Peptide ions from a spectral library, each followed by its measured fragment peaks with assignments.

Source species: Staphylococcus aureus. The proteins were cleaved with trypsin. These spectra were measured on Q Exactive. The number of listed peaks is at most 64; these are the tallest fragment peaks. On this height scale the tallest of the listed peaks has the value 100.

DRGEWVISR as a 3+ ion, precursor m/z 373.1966
    644.2772(100) b5
    375.2345(93) y3
    458.1986(57) b4
    616.2823(46) a5
    474.3022(26) y4
    715.3535(18) a6
    743.3447(17) b6
    262.1505(15) y2
    430.2049(14) a4
    614.2892(13)
    357.0663(11)
    419.2420(9)
    287.0063(8)
    586.2928(8)
    582.3075(7)
    175.1186(7) y1
    245.1243(6) y2-NH3
    357.2238(6) y3-H2O
    299.1381(5)
    827.7321(5)
    611.8481(4)
    704.4415(4)
    824.0276(4)
    515.2206(4)
    627.2612(4)
    862.7244(4)
    285.0092(4)
    294.7707(3)
    598.2690(3)
    209.8432(3)
    294.8788(3)
    159.0908(3) imm(W)
    245.5519(3)
    209.2919(3)
    229.1583(3)
    126.4883(3)
    130.0648(3)
    135.2828(2)
    123.5480(2)
    140.3961(2)
Match confidence: confident